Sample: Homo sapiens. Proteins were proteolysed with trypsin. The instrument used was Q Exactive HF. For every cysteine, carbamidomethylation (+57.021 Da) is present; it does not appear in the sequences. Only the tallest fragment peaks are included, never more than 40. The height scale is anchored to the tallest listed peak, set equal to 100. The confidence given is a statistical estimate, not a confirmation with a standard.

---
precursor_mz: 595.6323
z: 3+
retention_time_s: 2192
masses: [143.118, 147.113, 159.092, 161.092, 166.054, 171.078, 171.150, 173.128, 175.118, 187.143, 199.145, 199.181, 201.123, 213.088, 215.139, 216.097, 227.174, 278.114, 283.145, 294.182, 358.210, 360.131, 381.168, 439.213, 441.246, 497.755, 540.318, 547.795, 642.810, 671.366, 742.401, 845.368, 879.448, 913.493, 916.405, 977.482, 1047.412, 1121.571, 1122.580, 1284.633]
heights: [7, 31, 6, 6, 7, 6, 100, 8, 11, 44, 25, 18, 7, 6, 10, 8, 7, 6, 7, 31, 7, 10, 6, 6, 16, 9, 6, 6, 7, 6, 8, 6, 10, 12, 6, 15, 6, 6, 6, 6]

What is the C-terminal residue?
Lysine [K].

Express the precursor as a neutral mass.
1783.875 Da [(m/z − 1.00728) × 3].

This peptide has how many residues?
Length: 15 residues.

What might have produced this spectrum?
VVSTNYNQHAMVFFK
Est. probability: 99%

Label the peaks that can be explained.
y1 147.113
y2 294.182
y3 441.246
y4 540.318
y5 671.366
y6 742.401
y7 879.448
y9 1121.571
y10 1284.633
y10 2+ 642.810
b2 199.145
a2 171.150
int. TN 216.097
int. NY 278.114
int. HAMV 439.213
y9 iso1 1122.580

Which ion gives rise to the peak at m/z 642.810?
m/z 642.810, ion y10 2+, the last 10 residues (YNQHAMVFFK), charge 2+.

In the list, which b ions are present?
b2.

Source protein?
Neutrophil gelatinase-associated lipocalin (LCN2, P80188), residues 130 to 144.

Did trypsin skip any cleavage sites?
Zero missed sites.